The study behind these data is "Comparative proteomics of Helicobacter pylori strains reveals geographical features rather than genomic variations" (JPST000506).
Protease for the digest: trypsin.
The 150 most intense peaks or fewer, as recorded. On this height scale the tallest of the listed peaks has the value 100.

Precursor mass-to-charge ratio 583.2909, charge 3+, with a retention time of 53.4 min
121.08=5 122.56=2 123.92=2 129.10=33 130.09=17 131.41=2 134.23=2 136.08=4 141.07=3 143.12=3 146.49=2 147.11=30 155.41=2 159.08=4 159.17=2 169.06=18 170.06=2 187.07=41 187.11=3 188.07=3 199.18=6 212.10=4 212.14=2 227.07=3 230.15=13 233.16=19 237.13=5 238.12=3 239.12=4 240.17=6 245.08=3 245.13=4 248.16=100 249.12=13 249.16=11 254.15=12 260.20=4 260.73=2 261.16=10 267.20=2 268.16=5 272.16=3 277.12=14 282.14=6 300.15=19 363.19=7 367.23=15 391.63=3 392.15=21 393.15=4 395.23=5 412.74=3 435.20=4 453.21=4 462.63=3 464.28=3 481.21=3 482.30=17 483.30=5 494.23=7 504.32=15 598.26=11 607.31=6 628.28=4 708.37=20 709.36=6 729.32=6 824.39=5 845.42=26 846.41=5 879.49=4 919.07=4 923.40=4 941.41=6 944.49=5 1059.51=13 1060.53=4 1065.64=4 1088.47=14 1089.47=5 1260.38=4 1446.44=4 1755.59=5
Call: EGLLFEDVHTIMDTK
Confidence: 99%
Other possibilities: n/a
Elemental formula: C77H122N18O26S
Theoretical neutral mass: 1746.8498 Da
Explained intensity: 70%
Cleavages seen: 11 of 14
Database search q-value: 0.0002
Source protein: Phosphogluconate dehydratase (edd, A0AAW8XIH6)
Residues whose order the peaks leave open: E1-G2, L4-E6
Peak annotations:
  129.10 y1-H2O
  130.09 y1-NH3
  147.11 y1
  159.08 a2
  169.06 b2-H2O
  170.06 b2-H2O M+1
  187.07 b2
  188.07 b2 M+1
  227.07 ED-H2O internal
  230.15 y2-H2O
  233.16 LF-CO internal
  237.13 VH internal
  239.12 HT internal
  245.08 ED internal
  245.13 IM internal
  248.16 y2
  249.12 FE-CO internal
  249.16 y2 M+1
  261.16 LF internal
  272.16 a3
  277.12 FE internal
  282.14 b3-H2O
  300.15 b3
  363.19 y3
  392.15 FED internal
  393.15 FED internal M+1
  395.23 b4-H2O
  453.21 DVHT internal
  481.21 EDVH internal
  494.23 y4
  607.31 y5
  708.37 y6
  709.36 y6 M+1
  845.42 y7
  846.41 y7 M+1
  944.49 y8
  1059.51 y9
  1060.53 y9 M+1